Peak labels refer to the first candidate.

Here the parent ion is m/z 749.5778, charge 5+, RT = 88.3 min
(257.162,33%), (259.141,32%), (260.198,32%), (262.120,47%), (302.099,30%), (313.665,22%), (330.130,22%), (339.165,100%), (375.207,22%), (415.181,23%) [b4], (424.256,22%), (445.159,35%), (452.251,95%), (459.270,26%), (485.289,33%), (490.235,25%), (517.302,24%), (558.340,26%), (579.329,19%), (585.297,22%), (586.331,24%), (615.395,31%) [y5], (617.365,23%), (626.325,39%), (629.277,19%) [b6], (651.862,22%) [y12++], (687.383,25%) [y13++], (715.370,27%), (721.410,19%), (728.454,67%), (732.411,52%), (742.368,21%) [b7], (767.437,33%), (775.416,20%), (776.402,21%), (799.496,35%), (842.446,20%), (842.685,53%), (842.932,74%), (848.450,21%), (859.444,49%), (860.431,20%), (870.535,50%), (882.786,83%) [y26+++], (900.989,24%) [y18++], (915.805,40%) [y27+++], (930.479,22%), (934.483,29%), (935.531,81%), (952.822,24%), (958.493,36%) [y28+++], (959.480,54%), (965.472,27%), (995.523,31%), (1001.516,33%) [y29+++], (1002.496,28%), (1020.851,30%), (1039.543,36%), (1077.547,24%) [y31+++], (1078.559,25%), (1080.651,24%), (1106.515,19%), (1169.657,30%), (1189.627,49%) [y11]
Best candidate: LADDVDLEQVANETHGHVGADLAALCSEAALQAIRK
P(correct): 0.90
Alternative assignments: none close
Formula: C158H259N47O56S; Calculated monoisotopic mass: 3742.8585 Da; Precursor mass error: -1.6 ppm; Explained intensity: 19%; Taxon: Homo sapiens; Measured neutral mass: 3742.853 Da

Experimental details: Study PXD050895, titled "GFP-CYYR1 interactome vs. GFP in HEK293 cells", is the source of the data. Biological source: Homo sapiens. Conditions of this sample: strain: HEK293; material: cell lysate; extract: GFP-Trap affinity pull-down. The digestion used trypsin. Peptides were fragmented with HCD and the spectra were recorded on Q Exactive HF-X.